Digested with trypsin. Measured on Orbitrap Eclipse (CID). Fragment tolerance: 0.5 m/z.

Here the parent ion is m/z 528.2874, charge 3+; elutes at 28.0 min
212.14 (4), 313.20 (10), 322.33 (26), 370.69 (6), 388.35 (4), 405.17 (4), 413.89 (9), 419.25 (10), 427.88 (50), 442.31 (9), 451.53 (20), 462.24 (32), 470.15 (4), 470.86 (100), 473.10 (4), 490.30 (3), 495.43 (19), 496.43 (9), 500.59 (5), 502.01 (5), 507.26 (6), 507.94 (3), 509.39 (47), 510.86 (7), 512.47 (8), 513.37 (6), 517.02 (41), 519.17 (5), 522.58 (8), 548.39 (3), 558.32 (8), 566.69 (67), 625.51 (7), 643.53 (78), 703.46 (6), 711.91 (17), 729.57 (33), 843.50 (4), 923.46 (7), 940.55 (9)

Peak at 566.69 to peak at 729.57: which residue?
The interval measures 162.88 and matches tyrosine (Y), residue mass 163.06.

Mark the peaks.
y1 +K[TMTpro] at 451.53 | y2 +D at 566.69 | y3 +Y at 729.57 | y4 +N at 843.50 | y5 +P at 940.55 | y5++ at 470.86 | b1 +[TMTpro]-H at 442.31 | b3 +SN at 643.53 | b3++ at 322.33 | b5++ +PN at 427.88 | b6++ +Y at 509.39 | y2-H2O at 548.39 | b3-H2O at 625.51 | prec-H2O+++ at 522.58

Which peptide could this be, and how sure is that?
[TMTpro]-HSNPNYDK[TMTpro] [0.99]